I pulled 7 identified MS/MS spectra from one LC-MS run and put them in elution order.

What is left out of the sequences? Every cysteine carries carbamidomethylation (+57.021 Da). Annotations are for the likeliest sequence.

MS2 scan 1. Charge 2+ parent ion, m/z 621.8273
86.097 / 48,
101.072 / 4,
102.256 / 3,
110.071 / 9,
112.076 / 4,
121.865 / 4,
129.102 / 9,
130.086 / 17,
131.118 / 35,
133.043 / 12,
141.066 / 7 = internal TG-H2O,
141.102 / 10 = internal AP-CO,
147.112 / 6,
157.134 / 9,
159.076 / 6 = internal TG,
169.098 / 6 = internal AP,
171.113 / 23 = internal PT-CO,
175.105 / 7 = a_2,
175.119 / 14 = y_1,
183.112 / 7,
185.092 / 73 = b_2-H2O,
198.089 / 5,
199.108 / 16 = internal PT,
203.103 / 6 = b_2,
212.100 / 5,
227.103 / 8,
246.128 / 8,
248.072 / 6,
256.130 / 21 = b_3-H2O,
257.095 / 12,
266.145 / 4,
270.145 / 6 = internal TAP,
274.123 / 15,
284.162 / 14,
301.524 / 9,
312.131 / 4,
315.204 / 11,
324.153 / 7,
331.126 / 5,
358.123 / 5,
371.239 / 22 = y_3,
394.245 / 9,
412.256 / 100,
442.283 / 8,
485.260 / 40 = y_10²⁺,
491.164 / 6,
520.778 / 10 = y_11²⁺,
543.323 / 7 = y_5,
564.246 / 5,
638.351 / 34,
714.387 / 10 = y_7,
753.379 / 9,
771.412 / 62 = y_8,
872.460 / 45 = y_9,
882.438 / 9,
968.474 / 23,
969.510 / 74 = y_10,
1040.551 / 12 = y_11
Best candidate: TTAPTGGNTAPVR - confident
Likely also present: ICSQDPEPPAK (2+), giving y_1 147.112, b_2 274.123, y_3 315.204, y_4 412.256, y_6 638.351, y_7 753.379, y_9 968.474

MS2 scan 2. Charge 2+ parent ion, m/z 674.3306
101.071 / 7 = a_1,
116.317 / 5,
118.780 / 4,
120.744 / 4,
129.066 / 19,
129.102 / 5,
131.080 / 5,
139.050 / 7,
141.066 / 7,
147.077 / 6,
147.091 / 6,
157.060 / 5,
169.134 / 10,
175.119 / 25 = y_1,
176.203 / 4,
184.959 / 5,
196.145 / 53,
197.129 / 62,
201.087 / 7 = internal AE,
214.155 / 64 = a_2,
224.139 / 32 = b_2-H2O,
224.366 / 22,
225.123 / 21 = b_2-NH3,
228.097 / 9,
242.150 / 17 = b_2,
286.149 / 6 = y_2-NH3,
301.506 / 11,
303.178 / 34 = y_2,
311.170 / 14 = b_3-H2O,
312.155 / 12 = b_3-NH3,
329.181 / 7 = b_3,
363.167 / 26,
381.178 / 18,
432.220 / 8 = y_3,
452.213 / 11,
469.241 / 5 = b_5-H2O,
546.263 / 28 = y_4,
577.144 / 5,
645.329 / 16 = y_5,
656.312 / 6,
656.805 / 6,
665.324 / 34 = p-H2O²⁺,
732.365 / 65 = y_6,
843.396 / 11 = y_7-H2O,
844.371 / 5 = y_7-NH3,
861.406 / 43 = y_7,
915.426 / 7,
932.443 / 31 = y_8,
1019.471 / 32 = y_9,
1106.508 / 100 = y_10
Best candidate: QLSSAESVNEQR - confident

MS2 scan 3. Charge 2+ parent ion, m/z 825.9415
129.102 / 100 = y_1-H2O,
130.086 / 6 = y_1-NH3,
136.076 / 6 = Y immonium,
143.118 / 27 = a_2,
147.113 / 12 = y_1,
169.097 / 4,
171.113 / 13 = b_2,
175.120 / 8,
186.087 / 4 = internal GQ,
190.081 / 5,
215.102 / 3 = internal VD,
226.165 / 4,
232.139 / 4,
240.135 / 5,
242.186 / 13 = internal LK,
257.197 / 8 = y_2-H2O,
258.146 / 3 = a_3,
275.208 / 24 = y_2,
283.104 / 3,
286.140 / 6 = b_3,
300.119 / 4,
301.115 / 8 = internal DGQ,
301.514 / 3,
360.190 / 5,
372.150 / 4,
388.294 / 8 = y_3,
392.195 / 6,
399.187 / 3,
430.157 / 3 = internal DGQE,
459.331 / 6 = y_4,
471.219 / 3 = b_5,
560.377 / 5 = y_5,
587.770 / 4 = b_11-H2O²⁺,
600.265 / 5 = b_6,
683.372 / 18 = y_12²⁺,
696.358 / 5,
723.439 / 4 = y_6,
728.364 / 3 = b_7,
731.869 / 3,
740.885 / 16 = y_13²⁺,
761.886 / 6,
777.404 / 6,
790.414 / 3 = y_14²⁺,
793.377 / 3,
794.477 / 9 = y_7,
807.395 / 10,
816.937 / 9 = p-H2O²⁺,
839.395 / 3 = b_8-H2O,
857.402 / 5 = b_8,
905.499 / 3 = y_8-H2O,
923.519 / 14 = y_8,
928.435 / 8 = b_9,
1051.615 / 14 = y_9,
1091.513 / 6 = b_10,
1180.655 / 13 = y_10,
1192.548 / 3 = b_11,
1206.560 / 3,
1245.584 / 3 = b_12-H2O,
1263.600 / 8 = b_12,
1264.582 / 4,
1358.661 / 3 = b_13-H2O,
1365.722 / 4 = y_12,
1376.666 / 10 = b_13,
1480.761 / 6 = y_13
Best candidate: AVDGQEKEAYTALKK - confident

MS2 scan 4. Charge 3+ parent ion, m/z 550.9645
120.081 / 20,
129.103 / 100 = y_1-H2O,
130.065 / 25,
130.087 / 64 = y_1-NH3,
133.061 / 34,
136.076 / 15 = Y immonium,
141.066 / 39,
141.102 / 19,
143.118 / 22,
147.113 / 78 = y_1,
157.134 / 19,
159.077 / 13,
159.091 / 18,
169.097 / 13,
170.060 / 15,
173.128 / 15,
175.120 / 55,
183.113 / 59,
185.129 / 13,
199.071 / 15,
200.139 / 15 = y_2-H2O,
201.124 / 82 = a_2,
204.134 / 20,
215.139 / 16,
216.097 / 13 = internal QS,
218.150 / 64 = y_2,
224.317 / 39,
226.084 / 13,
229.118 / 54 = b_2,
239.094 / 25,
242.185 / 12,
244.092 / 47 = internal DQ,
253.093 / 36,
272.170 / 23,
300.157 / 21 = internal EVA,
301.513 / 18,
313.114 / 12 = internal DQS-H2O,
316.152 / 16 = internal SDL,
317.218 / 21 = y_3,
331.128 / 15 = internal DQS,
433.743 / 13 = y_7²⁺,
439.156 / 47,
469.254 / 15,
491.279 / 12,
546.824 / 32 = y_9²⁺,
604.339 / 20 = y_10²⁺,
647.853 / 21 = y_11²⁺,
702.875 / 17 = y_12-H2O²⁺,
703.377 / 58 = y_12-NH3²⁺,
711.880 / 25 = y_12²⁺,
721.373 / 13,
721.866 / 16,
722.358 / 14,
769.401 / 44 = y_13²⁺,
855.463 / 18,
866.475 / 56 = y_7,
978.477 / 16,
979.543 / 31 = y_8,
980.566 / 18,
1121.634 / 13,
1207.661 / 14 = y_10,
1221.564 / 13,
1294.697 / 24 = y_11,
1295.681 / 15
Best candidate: LDQSDLIYRTEVAK - confident

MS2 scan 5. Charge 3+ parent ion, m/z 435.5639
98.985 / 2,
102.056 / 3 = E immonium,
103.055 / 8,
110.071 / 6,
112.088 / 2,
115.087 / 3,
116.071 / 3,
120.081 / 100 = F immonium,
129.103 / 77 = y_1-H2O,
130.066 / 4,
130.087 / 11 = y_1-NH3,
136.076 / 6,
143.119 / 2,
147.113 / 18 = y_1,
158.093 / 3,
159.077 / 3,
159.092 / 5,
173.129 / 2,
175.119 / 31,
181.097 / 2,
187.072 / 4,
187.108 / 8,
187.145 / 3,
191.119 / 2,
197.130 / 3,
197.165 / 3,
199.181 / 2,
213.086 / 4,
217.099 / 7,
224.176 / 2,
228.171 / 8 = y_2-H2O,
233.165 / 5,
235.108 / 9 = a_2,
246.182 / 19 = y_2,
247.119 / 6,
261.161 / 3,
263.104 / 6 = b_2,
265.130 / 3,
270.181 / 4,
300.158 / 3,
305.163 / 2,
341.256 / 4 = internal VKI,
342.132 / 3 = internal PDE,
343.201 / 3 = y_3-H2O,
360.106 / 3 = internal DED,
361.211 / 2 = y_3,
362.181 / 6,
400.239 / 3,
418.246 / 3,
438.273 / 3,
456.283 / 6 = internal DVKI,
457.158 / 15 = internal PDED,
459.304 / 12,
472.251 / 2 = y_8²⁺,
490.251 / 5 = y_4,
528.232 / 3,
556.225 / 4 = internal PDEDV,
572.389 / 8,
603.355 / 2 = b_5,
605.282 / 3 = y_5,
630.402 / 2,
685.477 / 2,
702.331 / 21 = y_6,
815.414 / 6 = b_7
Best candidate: FDVKIPDEDVK - confident

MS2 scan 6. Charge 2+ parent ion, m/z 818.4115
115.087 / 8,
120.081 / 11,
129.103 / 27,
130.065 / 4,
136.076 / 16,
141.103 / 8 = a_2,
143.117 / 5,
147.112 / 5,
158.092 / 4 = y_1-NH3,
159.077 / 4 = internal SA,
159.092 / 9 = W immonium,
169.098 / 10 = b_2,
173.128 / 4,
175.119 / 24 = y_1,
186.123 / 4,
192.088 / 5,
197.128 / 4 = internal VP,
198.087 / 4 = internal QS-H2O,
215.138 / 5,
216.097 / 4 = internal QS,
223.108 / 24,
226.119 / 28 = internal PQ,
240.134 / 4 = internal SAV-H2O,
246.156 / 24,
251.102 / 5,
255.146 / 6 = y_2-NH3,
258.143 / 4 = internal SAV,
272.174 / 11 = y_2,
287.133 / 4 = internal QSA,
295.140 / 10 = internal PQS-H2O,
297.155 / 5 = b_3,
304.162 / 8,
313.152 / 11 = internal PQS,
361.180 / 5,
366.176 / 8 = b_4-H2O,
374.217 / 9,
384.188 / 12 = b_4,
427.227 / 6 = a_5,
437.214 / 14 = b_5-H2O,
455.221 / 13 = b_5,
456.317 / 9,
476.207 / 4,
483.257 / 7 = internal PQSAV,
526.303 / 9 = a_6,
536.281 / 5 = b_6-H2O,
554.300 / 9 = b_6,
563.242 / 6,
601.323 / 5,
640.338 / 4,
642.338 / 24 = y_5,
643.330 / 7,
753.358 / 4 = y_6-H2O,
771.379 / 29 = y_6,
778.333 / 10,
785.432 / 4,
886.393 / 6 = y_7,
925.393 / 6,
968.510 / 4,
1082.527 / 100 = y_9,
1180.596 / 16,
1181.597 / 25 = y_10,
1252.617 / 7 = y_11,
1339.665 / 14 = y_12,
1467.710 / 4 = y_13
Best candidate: APQSAVPVDEPWSPR - confident

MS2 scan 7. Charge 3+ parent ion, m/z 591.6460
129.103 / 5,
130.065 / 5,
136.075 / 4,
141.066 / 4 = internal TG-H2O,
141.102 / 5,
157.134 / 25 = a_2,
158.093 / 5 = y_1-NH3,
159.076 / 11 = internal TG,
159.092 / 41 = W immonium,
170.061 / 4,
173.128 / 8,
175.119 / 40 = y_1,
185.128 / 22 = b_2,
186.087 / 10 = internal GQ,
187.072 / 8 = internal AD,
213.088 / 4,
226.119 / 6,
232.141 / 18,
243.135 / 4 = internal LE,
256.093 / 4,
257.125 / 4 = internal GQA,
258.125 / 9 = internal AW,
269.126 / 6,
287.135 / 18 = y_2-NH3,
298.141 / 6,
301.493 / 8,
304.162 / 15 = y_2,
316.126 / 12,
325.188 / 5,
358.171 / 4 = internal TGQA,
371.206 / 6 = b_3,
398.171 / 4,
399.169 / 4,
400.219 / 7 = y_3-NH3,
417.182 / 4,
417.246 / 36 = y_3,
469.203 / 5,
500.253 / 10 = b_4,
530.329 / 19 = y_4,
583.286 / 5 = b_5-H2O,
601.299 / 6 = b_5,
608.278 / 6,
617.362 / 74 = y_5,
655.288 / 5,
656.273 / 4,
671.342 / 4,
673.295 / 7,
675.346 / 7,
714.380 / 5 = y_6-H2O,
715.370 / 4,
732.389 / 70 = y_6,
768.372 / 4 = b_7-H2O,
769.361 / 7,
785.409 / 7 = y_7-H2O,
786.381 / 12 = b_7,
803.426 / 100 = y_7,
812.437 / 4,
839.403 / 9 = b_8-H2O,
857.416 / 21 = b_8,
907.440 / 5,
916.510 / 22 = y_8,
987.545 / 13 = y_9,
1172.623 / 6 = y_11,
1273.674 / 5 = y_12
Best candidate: LAWETGQALADSLLER - confident

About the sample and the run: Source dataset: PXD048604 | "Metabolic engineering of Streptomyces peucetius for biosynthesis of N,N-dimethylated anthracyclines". The sample is from Streptomyces peucetius subsp. caesius. Biomass lysed in SDS buffer, chloroform-methanol precipitation, RapiGest, DTT/iodoacetamide, trypsin digestion, StageTip C18 desalting; nanoLC (HSS T3 C18) on Q Exactive HF, positive DDA, MaxQuant LFQ. The proteins were cleaved with trypsin. Acquisition: HCD on Q Exactive HF.